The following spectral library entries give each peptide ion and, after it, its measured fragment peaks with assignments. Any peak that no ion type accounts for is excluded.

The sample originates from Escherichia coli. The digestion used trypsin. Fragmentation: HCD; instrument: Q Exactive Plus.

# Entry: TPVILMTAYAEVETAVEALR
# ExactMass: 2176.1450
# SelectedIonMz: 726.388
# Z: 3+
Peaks
171.112|18 a2
175.118|71 y1
201.086|16 internal AE
201.122|20 internal EV-CO
229.117|19 internal EV
359.240|21 y3
488.281|35 y4
524.339|18 b5
587.348|72 y5
658.386|33 y6
759.430|25 y7
888.474|100 y8
990.538|20 b9
1061.557|25 b10
1190.605|68 b11
$$$$
ID confidence: very strong

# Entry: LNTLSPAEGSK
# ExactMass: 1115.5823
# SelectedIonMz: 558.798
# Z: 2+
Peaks
84.045|15 imm. E-H2O
84.081|14 imm. K-NH3
86.097|100 imm. L/I
129.102|28 y1-H2O
130.086|5 y1-NH3
147.113|13 y1
187.145|7 internal TL-CO
200.139|6 a2
211.108|14 b2-NH3
215.139|5 internal TL
216.098|4 internal NT
228.134|57 b2
291.167|15 y3
311.171|18 b3-H2O
329.181|24 b3
420.205|4 y4
424.258|4 b4-H2O
436.228|13 y9-H2O++
493.252|12 y10-H2O++
588.299|56 y6
675.331|81 y7
788.412|29 y8
889.462|31 y9
$$$$
ID confidence: very strong

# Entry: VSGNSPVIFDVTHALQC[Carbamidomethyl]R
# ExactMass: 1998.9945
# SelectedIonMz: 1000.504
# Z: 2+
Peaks
159.112|4 a2
169.132|3 internal PV-CO
175.118|5 y1
187.108|3 b2
197.129|7 internal PV
259.104|5 internal SGN
310.213|5 internal PVI
335.149|12 y2
346.134|5 internal SGNS
427.196|13 b5-H2O
445.203|5 b5
463.209|17 y3
525.232|5 b6-NH3
542.253|3 b6
572.310|7 internal PVIFD
576.293|22 y4
623.316|5 b7-H2O
624.302|5 b7-NH3
641.328|4 b7
647.328|33 y5
736.407|4 b8-H2O
737.382|5 b8-NH3
754.408|12 b8
778.408|51 y13++
784.387|32 y6
821.920|14 y14++
885.437|36 y7
907.455|14 y16++
950.974|5 y17++
984.499|27 y8
991.499|26 parent-H2O++
1016.501|5 b10
1099.531|44 y9
1246.598|100 y10
1359.688|45 y11
1458.756|6 y12
1537.776|6 b15
1555.799|61 y13
1642.828|7 y14
$$$$
ID confidence: very strong

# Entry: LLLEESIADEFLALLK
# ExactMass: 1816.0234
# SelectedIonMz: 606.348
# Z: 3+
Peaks
129.102|19 y1-H2O
130.086|13 y1-NH3
147.112|43 y1
187.070|38 internal AD
199.179|60 a2
217.081|11 internal ES
227.175|63 b2
243.133|20 internal LE
245.076|25 internal DE
259.091|15 internal EE
260.195|48 y2
298.213|12 internal LAL
316.113|12 internal ADE
332.196|14 internal FLA
356.220|12 internal LLE
372.176|16 internal LEE
373.280|22 y3
444.317|69 y4
557.402|80 y5
598.338|11 b5
667.361|41 b6-H2O
685.377|18 b6
704.471|100 y6
833.511|44 y7
948.538|66 y8
1019.576|61 y9
$$$$
ID confidence: very strong

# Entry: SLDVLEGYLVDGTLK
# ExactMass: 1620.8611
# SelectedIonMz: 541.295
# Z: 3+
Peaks
129.102|5 y1-H2O
130.085|1 y1-NH3
136.076|100 imm. Y
147.113|2 y1
173.128|29 a2
185.165|6 internal VL-CO
187.108|9 internal DV-CO
193.097|6 internal GY-CO
201.123|9 b2
213.159|2 internal VL
215.102|8 internal DV
215.138|2 internal TL
221.092|10 internal GY
243.134|3 internal LE
260.197|4 y2
274.103|1 internal DGT
300.157|1 internal LEG
316.150|8 b3
328.188|4 internal LDV
373.174|1 internal VDGT
387.225|2 a4
397.207|1 b4-H2O
400.256|2 y4-H2O
415.220|5 b4
418.264|11 y4
510.294|1 b5-H2O
515.284|1 y5-H2O
533.292|19 y5
632.360|27 y6
639.338|2 b6-H2O
696.351|2 b7-H2O
745.444|15 y7
859.420|1 b8-H2O
877.429|1 b8
908.506|2 y8
965.524|6 y9
1094.567|2 y10
$$$$
ID confidence: very strong